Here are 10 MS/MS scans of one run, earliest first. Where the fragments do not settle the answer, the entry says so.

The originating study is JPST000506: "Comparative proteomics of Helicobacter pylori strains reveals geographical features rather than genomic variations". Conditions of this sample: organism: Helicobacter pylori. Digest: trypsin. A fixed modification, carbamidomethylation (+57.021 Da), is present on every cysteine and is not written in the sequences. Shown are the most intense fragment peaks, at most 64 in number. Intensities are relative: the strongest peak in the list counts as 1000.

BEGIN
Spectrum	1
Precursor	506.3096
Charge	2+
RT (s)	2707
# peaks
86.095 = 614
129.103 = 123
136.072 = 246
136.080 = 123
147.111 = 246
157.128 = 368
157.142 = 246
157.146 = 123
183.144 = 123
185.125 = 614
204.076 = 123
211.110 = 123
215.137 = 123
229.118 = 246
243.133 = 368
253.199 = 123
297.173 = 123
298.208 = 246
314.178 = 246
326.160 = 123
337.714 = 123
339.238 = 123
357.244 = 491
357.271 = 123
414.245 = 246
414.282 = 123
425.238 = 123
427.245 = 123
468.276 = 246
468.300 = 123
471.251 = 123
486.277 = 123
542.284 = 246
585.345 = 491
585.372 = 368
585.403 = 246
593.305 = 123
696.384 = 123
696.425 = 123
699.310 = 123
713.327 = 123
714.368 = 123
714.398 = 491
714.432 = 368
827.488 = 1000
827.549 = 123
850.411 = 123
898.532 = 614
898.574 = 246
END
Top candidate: IAIEVEPLK (99%)
Mods: none | Mass error: +3.4 ppm | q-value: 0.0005
Peak identities: L/I immonium (86.095), y1-H2O (129.103), y1 (147.111), b2 (185.125), internal IE-CO (215.137), internal EV (229.118), internal IE (243.133), b3 (298.208), y3-H2O (339.238), y3 (357.244), y7++ (414.245), b4 (427.245), y4-H2O (468.276), y5 (585.372), y6-H2O (696.384), y6 (714.398), y7 (827.488), y8 (898.532)

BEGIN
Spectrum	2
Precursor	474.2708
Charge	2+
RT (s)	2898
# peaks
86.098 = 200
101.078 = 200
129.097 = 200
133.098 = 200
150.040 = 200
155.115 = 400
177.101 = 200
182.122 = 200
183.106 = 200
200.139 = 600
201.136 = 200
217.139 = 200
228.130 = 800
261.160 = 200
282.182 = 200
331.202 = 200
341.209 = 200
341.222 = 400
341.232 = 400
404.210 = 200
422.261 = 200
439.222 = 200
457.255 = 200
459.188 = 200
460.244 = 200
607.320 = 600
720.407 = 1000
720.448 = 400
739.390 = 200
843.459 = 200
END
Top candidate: unknown

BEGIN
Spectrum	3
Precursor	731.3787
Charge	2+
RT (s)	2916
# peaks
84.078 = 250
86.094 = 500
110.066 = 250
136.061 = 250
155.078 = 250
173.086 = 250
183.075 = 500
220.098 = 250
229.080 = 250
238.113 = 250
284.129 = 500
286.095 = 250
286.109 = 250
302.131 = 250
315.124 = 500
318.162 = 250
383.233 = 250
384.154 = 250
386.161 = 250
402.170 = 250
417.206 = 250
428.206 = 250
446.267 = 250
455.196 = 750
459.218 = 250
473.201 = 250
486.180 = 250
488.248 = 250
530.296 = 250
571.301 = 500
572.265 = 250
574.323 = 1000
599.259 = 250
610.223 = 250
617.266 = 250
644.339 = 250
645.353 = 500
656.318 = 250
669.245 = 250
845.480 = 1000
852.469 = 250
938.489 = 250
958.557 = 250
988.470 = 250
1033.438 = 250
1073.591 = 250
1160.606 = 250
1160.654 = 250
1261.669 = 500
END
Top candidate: EATSDLISAGADAIK (99%)
Mods: none | Mass error: +4.8 ppm | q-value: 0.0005
Peak identities: L/I immonium (86.094), b2-H2O (183.075), b3-H2O (284.129), b3 (302.131), y4 (446.267), b5-H2O (486.180), y6 (574.323), b6-H2O (599.259), b6 (617.266), y7 (645.353), y9 (845.480), y10 (958.557), y11 (1073.591), y12 (1160.606), y13 (1261.669)

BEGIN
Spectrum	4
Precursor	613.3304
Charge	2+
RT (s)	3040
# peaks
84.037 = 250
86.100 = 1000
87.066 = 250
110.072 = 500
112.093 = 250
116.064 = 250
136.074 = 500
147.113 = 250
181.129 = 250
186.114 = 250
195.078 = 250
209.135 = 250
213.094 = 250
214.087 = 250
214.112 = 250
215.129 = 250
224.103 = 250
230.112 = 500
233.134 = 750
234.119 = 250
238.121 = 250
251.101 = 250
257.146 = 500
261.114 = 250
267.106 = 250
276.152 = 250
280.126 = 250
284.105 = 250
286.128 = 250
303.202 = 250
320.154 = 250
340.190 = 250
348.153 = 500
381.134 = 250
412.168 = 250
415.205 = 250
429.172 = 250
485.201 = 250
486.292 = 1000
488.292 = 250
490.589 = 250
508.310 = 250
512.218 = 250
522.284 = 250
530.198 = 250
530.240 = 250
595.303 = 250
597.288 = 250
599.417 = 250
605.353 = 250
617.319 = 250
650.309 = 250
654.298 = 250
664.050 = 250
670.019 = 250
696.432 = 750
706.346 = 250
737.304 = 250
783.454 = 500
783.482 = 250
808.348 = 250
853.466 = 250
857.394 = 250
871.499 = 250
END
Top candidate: [-17.0265]-QAPYSPLPIEK (99%)
Mods: cyclisation to pyroglutamate on the N-terminus | Mass error: +5.9 ppm | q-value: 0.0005
Peak identities: Y immonium (136.074), y1 (147.113), y2 (276.152), b3 (280.126), internal PYS (348.153), y4 (486.292), b5-H2O (512.218), y9++ (522.284), y6 (696.432), y7 (783.454)

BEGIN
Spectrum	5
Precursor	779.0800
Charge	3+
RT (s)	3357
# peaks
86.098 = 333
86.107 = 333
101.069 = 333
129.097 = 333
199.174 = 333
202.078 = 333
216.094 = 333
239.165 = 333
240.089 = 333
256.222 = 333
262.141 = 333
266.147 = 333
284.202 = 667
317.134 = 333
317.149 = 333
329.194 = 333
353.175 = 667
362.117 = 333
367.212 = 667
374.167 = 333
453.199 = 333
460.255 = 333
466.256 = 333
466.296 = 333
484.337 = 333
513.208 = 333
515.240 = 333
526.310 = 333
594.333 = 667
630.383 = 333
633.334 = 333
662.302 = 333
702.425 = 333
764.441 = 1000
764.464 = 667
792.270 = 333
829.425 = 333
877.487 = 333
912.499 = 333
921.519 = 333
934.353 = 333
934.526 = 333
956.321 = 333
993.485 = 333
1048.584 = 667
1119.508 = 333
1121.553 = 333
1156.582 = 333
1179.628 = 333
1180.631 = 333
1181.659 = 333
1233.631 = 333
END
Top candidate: IGLISSQTNNGAMNGIGVQIGYK (40%); else IGIISSQTNNGAMNGIGVQIGYK (20%); else something else (40%)
Peak identities for the leading candidate: L/I immonium (86.098), b3 (284.202), internal SQT (317.149), b5-H2O (466.296), y7 (764.441), y9 (934.526), y10 (1048.584), b12 (1156.582), y11 (1179.628), y11 isotope (1180.631), y12-NH3 (1233.631)

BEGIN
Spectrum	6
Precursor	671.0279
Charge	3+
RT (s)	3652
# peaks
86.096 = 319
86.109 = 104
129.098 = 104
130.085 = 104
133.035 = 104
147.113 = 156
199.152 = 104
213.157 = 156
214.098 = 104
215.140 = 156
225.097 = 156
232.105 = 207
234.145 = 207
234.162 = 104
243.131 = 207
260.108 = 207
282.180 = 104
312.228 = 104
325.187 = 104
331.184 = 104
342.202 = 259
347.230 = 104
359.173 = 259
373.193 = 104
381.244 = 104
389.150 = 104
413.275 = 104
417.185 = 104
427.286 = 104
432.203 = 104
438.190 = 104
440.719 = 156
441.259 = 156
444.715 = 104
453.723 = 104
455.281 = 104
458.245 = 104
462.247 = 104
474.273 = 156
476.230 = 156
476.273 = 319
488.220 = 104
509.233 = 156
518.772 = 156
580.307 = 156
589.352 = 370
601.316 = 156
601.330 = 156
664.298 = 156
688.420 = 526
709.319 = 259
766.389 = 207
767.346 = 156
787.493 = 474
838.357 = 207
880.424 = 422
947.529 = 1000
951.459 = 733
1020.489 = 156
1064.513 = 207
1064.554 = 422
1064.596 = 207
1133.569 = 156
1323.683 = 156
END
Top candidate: LEISHDANALCVVIEISK (99%)
Mods: only the fixed ones | Mass error: +8.1 ppm | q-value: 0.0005
Peak identities: L/I immonium (86.096), y1-NH3 (130.085), y1 (147.113), a2 (215.140), internal SH (225.097), y2 (234.145), b2 (243.131), internal CV (260.108), internal VVI (312.228), internal VIE (342.202), y3 (347.230), internal CVV (359.173), internal LCV (373.193), b8-NH3++ (432.203), b8++ (440.719), y8++ (474.273), b9++ (476.230), y4 (476.273), b5 (580.307), y5 (589.352), y6 (688.420), y7 (787.493), b8 (880.424), y8 (947.529), b9 (951.459), b10 (1064.554)

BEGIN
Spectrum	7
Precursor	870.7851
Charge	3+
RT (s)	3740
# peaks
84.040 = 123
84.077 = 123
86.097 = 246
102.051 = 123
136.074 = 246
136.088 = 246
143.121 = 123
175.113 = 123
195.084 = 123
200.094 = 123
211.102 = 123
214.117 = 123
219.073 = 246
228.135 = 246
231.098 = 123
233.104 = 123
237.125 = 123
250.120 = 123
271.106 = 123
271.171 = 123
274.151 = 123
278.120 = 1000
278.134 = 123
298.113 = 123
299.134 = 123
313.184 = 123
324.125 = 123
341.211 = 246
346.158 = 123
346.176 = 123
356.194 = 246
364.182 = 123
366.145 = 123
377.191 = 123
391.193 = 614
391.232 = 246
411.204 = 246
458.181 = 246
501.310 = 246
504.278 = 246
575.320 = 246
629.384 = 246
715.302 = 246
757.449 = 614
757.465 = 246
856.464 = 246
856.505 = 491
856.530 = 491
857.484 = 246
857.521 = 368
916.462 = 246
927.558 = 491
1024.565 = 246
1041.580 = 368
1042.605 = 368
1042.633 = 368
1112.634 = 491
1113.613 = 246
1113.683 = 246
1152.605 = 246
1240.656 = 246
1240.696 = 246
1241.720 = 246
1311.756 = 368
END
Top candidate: YNILAQSGSFAM[+15.9949]AQANAVQQNVLR (90%)
Mods: oxidation on M12 | Mass error: +12.0 ppm | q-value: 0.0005
Peak identities: L/I immonium (86.097), Y immonium (136.074), a2 (250.120), internal VQQ (356.194), b3 (391.193), y4 (501.310), b4 (504.278), b5 (575.320), y5 (629.384), y7 (856.505), b9-H2O (916.462), y9-NH3 (1024.565), y9 (1041.580), y10 (1112.634), y11 (1240.656)

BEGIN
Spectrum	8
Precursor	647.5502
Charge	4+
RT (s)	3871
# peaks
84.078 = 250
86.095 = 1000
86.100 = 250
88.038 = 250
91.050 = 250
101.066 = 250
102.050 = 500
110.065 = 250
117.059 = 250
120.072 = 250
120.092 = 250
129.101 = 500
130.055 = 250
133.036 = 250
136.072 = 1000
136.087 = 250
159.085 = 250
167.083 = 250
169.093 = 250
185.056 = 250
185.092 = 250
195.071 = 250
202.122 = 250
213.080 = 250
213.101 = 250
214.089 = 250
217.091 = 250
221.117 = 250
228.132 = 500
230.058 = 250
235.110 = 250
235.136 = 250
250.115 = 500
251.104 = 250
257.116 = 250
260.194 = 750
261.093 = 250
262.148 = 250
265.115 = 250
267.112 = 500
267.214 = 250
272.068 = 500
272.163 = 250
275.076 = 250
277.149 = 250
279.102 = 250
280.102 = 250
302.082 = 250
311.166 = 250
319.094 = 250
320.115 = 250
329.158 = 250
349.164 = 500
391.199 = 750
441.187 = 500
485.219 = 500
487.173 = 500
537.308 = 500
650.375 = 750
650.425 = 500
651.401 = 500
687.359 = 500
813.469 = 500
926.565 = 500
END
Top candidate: QCITTENCFDNYDLYLNYIK (60%); else something else (40%)
Peak identities: L/I immonium (86.095), D immonium (88.038), y1-H2O (129.101), y2 (260.194), b2-NH3 (272.068), b4-H2O (485.219), y4 (537.308), y5 (650.375)

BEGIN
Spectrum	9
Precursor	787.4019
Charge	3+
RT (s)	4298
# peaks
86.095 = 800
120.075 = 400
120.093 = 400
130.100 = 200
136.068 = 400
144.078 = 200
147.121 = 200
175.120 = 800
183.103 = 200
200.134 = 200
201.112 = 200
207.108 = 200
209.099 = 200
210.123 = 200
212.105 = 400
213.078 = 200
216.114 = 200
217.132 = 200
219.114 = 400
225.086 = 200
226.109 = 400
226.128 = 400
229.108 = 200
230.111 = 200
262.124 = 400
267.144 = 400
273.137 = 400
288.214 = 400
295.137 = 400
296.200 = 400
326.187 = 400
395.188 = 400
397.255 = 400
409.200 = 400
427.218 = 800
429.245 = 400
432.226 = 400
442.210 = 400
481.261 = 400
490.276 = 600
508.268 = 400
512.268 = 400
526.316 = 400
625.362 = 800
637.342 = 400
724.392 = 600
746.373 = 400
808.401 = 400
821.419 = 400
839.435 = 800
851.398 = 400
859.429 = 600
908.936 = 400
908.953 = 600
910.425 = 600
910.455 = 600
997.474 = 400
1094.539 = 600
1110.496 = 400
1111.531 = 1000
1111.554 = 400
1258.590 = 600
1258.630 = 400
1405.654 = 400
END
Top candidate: ETITVVPGASFFNSADSFAMIR (99%)
Mods: none | Mass error: +13.6 ppm | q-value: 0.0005
Peak identities: L/I immonium (86.095), y1 (175.120), y3++ (210.123), b4-H2O (427.218), y4 (490.276), b6-H2O (625.362), y5 (637.342), y6 (724.392), y17++ (908.936), y8 (910.455), y9 (997.474), y10 (1111.531), y11 (1258.590), y12 (1405.654)

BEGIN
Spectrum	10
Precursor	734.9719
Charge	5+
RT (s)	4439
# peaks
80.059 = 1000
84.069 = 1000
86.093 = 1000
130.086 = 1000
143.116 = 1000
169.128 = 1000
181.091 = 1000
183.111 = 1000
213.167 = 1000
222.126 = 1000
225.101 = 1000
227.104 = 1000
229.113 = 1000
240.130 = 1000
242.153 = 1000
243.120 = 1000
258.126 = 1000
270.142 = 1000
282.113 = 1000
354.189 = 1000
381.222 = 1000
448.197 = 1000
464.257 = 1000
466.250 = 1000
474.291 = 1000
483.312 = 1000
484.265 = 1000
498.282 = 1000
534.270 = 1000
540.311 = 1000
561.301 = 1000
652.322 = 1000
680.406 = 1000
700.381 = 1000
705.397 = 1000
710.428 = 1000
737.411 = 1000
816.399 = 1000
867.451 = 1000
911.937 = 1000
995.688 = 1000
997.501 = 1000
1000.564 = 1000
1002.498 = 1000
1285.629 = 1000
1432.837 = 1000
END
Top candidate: not identified